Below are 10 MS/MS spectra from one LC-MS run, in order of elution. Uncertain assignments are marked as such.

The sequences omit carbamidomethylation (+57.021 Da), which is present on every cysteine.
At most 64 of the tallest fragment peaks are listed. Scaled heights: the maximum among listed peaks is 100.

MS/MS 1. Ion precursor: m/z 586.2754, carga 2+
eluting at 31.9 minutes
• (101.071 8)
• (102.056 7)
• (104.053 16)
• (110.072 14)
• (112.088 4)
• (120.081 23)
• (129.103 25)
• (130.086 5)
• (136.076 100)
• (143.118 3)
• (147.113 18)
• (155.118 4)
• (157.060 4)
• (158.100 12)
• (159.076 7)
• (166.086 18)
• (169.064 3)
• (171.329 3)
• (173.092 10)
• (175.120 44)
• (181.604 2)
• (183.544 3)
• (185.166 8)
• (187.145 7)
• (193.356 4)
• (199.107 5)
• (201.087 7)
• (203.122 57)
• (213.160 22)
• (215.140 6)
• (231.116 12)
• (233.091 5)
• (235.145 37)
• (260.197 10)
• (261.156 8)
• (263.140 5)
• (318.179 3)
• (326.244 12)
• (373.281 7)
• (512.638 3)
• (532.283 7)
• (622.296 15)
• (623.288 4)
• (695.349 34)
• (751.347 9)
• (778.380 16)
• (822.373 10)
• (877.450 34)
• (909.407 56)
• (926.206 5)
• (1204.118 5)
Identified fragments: 175.120 [y1 +R], 622.296 [y5], 751.347 [y6 +E], 822.373 [y7 +A], 909.407 [y8 +S], 263.140 [b2 +VY], 235.145 [a2], 159.076 [internal SA], 173.092 [internal AE-28], 201.087 [internal AE], 101.071 [Q immonium], 102.056 [E immonium], 112.088 [R-17 immonium], 120.081 [F immonium], 136.076 [Y immonium]
Proposed peptides:
  VYSAEGFQDR: leaning, 80%
Precursor neutral mass: 1170.536 Da

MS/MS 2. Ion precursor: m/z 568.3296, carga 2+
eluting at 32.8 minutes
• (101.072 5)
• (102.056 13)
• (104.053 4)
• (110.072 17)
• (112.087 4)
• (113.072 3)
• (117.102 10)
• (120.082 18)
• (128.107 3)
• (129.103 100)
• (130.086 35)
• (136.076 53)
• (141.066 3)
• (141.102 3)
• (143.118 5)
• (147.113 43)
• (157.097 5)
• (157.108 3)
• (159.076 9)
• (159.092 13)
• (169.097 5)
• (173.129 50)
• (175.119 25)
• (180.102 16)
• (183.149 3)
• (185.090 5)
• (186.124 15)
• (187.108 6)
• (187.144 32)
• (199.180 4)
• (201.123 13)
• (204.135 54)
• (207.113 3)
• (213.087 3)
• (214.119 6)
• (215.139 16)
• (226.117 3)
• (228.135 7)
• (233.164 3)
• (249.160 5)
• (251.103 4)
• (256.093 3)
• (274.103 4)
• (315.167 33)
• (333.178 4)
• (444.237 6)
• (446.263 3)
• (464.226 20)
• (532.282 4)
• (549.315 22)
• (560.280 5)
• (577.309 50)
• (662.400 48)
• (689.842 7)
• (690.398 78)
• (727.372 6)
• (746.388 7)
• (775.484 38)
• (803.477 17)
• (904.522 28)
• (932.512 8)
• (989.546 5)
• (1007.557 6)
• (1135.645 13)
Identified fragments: 147.113 [y1 +K], 204.135 [y2 +G], 333.178 [y3 +E], 446.263 [y4 +I], 464.226 [b4], 577.309 [b5 +I], 690.398 [b6 +L], 803.477 [b7 +I], 932.512 [b8 +E], 989.546 [b9 +G], 129.103 [y1-18], 130.086 [y1-17], 186.124 [y2-18], 187.108 [y2-17], 315.167 [y3-18], 904.522 [y8-18], 560.280 [b5-17], 549.315 [a5], 662.400 [a6], 775.484 [a7], 1135.645 [parent], 251.103 [internal SY], 102.056 [E immonium], 112.087 [R-17 immonium], 136.076 [Y immonium]
Proposed peptides:
  RGSYILIEGK: fairly confident, 95%
Elemental formula: C51H86N14O15
Precursor neutral mass: 1134.645 Da

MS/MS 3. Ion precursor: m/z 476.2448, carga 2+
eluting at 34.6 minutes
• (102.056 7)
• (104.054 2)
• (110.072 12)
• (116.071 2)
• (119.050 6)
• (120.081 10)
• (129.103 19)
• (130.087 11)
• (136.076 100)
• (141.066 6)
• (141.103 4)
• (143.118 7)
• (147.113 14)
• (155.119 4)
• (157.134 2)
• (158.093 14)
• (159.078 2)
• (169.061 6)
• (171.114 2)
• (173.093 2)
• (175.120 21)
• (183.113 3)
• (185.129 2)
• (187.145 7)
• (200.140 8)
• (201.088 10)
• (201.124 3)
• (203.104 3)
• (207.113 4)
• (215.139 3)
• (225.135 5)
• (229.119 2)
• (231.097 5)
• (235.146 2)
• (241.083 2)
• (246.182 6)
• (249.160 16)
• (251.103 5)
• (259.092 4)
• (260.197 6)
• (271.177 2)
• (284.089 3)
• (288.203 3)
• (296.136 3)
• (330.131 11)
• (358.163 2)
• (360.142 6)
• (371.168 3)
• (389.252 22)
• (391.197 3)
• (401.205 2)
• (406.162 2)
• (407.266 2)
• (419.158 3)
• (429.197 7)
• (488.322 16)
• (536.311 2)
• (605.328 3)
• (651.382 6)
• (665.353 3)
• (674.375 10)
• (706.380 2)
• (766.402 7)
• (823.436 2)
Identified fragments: 147.113 [y1 +K], 260.197 [y2 +L], 407.266 [y3 +F], 536.311 [y4 +E], 665.353 [y5 +E], 766.402 [y6 +T], 129.103 [y1-18], 130.087 [y1-17], 169.061 [b2-17], 158.093 [a2], 102.056 [E immonium], 120.081 [F immonium]
Proposed peptides:
  NATEEFLK: confident, 98%
Elemental formula: C42H66N10O15
Precursor neutral mass: 950.475 Da
Probable co-eluting peptide: EGDYVTLR (2+), giving 175.120 [y1], 288.203 [y2], 389.252 [y3], 488.322 [y4], 651.382 [y5], 823.436 [y7]

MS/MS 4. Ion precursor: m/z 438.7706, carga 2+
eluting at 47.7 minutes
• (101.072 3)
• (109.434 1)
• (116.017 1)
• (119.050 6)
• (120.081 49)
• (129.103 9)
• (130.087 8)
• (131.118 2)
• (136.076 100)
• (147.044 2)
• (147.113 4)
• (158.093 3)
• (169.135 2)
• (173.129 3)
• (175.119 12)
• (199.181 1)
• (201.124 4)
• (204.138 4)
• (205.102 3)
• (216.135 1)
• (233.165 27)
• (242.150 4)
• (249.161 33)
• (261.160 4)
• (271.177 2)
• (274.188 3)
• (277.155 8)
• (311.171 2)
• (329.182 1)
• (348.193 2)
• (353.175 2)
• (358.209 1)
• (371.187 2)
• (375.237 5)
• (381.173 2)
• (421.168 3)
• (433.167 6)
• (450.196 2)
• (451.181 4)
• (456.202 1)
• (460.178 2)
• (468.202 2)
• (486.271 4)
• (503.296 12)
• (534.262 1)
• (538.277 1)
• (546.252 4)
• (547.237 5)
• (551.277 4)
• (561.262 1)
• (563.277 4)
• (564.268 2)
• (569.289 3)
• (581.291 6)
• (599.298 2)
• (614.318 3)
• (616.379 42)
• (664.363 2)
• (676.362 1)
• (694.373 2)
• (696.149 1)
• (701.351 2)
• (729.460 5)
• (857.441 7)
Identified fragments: 175.119 [y1 +R], 375.237 [y3 +SL], 503.296 [y4 +Q], 616.379 [y5 +L], 729.460 [y6 +I], 261.160 [b2 +FI], 158.093 [y1-17], 271.177 [y2-17], 358.209 [y3-17], 486.271 [y4-17], 233.165 [a2], 311.171 [internal LQS-18], 329.182 [internal LQS], 101.072 [Q immonium], 120.081 [F immonium]
Proposed peptides:
  FILQSLR: fairly confident, 85%
Elemental formula: C41H69N11O10
Precursor neutral mass: 875.527 Da

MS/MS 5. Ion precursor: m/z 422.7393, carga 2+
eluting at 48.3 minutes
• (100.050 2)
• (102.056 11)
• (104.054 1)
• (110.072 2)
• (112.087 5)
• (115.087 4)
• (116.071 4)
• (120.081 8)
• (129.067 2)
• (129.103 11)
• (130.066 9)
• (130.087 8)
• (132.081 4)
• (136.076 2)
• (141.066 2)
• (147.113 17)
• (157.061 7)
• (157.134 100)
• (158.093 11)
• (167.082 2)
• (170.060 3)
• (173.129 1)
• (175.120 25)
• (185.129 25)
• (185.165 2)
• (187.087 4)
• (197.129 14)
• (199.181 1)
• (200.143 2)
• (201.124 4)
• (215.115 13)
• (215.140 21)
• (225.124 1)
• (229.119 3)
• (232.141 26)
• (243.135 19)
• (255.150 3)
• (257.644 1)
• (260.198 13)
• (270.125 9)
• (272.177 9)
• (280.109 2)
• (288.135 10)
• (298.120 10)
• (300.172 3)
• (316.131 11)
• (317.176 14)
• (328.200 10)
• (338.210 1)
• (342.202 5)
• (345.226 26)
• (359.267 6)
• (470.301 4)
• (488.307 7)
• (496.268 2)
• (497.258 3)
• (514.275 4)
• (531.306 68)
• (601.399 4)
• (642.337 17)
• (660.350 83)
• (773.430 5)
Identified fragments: no assignments
Proposed peptides: unidentified
Precursor neutral mass: 843.464 Da

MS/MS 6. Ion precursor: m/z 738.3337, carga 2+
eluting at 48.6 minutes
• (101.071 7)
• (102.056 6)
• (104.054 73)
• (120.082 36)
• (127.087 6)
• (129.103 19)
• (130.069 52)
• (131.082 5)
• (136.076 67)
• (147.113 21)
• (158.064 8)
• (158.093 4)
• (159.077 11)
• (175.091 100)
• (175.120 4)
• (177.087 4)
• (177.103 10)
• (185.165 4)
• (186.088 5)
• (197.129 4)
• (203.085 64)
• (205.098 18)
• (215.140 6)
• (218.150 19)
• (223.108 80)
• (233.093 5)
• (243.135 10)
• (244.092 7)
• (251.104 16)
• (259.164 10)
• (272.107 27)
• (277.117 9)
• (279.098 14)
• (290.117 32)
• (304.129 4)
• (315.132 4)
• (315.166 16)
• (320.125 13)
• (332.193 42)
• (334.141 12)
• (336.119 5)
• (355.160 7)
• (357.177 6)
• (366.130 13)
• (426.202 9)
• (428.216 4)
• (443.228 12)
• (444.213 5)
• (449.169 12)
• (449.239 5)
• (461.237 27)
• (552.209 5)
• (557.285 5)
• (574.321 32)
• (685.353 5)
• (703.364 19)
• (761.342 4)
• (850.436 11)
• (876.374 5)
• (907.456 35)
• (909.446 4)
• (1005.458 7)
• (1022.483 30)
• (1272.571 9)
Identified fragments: no assignments
Proposed peptides: unidentified
Precursor neutral mass: 1474.653 Da
A peptide near this m/z would explain some peaks: MASYDGFELENAK (2+), giving 147.113 [y1], 203.085 [b2], 218.150 [y2], 290.117 [b3], 332.193 [y3], 461.237 [y4], 574.321 [y5], 703.364 [y6], 850.436 [y7], 907.456 [y8], 1022.483 [y9], 1272.571 [y11]

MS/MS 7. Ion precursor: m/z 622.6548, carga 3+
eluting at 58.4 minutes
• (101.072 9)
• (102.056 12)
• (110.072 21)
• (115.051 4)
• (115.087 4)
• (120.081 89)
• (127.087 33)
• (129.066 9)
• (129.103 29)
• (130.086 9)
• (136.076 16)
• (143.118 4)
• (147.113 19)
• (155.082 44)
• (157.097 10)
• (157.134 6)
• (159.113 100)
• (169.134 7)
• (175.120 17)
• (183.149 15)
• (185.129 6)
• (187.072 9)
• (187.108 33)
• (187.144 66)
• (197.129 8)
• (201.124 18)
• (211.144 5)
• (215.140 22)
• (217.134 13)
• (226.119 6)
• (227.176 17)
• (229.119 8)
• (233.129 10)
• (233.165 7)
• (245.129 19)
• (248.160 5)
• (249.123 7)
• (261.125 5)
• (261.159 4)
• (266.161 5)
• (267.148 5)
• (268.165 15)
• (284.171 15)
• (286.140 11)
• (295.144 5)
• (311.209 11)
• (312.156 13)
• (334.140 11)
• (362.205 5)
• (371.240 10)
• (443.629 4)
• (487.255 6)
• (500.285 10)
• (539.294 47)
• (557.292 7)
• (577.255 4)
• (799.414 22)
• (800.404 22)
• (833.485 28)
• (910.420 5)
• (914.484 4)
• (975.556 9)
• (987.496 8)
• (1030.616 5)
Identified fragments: 147.113 [y1 +K], 284.171 [y2 +H], 539.294 [y5 +PSA], 799.414 [y7 +PY], 987.496 [y9 +ST], 187.108 [b2 +SV], 129.103 [y1-18], 130.086 [y1-17], 266.161 [y2-18], 267.148 [y2-17], 268.165 [b3-18], 159.113 [a2], 286.140 [internal VGE], 334.140 [internal GEF], 102.056 [E immonium], 110.072 [H immonium], 120.081 [F immonium], 136.076 [Y immonium]
Proposed peptides:
  SVVGEFFLSTPYPSAHK: fairly confident, 90%
Elemental formula: C88H128N20O25
Precursor neutral mass: 1864.943 Da

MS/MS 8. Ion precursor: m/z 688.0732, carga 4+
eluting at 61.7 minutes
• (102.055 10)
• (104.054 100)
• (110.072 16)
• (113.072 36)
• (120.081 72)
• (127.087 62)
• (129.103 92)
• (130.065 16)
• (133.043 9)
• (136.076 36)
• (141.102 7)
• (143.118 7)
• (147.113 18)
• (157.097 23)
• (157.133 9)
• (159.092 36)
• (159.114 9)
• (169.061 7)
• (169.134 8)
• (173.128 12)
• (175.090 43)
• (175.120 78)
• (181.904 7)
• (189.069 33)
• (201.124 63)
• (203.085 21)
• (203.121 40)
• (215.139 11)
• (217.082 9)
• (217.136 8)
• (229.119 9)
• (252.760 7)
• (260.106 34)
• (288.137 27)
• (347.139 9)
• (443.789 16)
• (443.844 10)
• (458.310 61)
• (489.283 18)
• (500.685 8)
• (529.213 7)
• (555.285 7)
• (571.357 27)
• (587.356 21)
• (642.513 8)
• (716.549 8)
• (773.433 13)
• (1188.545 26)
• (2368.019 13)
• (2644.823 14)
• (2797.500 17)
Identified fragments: no assignments
Proposed peptides: no confident match
Precursor neutral mass: 2748.264 Da

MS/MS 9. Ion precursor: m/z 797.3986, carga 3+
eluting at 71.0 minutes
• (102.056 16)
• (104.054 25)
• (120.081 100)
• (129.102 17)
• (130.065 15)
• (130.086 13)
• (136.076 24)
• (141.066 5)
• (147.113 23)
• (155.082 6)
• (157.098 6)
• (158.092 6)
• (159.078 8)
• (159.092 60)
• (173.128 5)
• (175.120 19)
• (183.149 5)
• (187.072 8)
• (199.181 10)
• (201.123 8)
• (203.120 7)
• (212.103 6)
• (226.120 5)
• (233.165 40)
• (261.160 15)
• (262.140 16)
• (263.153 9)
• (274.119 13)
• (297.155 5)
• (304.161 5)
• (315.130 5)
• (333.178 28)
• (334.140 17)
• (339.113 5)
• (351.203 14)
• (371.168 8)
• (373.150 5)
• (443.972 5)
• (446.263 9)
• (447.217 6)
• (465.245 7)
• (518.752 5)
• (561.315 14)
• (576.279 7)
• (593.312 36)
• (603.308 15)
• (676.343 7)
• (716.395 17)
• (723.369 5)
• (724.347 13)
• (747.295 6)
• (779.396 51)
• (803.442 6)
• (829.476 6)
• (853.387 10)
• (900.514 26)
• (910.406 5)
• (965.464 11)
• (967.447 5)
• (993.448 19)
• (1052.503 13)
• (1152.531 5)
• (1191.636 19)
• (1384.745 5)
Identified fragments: no assignments
Proposed peptides: no reliable match
Precursor neutral mass: 2389.174 Da

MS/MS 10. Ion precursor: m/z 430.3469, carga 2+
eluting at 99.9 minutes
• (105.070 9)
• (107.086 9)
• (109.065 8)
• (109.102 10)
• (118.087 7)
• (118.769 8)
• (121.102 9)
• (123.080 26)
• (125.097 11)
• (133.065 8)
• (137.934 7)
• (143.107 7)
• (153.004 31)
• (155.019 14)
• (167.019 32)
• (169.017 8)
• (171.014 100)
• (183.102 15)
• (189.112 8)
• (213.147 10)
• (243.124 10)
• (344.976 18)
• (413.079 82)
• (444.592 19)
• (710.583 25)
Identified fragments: no assignments
Proposed peptides: unidentified
Precursor neutral mass: 858.679 Da

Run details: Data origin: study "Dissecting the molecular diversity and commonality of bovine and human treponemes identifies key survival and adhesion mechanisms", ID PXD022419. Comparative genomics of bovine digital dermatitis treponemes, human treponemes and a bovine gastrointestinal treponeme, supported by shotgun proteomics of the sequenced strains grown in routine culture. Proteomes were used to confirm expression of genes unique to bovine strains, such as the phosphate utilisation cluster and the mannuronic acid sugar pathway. Sample conditions: material: cell pellet. The digest was prepared with trypsin. The experiment used Q Exactive as its mass spectrometer.